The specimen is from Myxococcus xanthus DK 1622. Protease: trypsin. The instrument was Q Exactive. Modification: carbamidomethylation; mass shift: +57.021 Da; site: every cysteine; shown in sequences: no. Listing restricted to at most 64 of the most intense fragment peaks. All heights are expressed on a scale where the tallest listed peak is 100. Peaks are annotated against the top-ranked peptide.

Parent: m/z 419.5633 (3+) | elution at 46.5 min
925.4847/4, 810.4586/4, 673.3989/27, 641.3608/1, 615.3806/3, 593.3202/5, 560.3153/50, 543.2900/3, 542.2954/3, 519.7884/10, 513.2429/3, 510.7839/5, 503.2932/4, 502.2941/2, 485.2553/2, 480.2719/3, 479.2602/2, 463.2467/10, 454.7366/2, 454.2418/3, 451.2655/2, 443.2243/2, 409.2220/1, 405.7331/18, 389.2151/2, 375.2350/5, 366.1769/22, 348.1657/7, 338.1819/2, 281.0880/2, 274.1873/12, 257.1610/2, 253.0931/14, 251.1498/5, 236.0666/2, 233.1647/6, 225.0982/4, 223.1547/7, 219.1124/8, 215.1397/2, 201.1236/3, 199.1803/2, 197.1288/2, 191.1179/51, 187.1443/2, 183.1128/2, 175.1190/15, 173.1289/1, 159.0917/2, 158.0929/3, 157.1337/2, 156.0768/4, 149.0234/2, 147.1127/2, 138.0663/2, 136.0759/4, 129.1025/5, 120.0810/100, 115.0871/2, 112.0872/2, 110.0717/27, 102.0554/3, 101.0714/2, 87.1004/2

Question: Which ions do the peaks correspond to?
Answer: y1 175.1190 | y2 274.1873 | y3 375.2350 | y4 503.2932 | y5 560.3153 | y6 673.3989 | y7 810.4586 | y7^2+ 405.7331 | y8 925.4847 | y8^2+ 463.2467 | y9^2+ 519.7884 | y10^2+ 593.3202 | b2 219.1124 | y1-NH3 158.0929 | y2-NH3 257.1610 | y5-NH3 543.2900 | y8-H2O^2+ 454.2418 | y8-NH3^2+ 454.7366 | y9-H2O^2+ 510.7839 | a2 191.1179 | internal TV-CO 173.1289 | internal TV-H2O 183.1128 | internal TV 201.1236 | internal HI-CO 223.1547 | internal DH-CO 225.0982 | internal HI 251.1498 | internal DH 253.0931 | internal LDH 366.1769 | internal LDHI 479.2602 | internal FLDH 513.2429 | imm(Q) 101.0714 | imm(H) 110.0717 | imm(R-NH3) 112.0872 | imm(F) 120.0810

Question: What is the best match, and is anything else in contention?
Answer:
* AFLDHIGQTVR: firm, 99%
Further peaks fit a co-eluting peptide: KAQDVVILDVR, charge 3, m/z 419.25; its peaks: y3 389.2151 | b4 443.2243 | b5 542.2954 | y5 615.3806 | b6 641.3608